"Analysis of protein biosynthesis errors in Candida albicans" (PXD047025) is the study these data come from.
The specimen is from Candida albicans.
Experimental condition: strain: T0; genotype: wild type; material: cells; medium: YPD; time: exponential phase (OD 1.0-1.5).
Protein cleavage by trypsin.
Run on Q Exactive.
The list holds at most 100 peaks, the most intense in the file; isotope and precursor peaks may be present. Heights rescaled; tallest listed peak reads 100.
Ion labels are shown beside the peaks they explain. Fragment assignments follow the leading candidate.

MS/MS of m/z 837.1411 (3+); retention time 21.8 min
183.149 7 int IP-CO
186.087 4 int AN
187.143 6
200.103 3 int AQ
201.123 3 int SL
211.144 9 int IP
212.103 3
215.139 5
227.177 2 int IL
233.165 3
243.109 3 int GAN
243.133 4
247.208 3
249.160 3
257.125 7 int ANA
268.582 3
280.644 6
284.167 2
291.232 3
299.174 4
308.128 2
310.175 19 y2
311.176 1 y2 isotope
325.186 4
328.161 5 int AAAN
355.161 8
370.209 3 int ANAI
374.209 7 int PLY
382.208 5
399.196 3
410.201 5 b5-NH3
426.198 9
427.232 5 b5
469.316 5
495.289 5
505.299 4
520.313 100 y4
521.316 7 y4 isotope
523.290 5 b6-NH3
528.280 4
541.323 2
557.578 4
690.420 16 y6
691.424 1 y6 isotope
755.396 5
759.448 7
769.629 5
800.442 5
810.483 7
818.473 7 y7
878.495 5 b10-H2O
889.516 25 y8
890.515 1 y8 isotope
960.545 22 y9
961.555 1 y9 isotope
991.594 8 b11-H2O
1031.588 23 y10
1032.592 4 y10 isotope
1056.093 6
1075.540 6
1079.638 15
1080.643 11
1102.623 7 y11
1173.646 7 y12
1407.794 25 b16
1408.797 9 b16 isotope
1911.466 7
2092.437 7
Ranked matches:
* LGANAILGVSLAAANAAAAAQGIPLYK, probability 90%
Modified residues: none
Molecular formula: C113H189N31O33
Calculated mass: 2508.4064 Da
Bonds covered: 10 of 26
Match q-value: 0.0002
Taxon: Candida albicans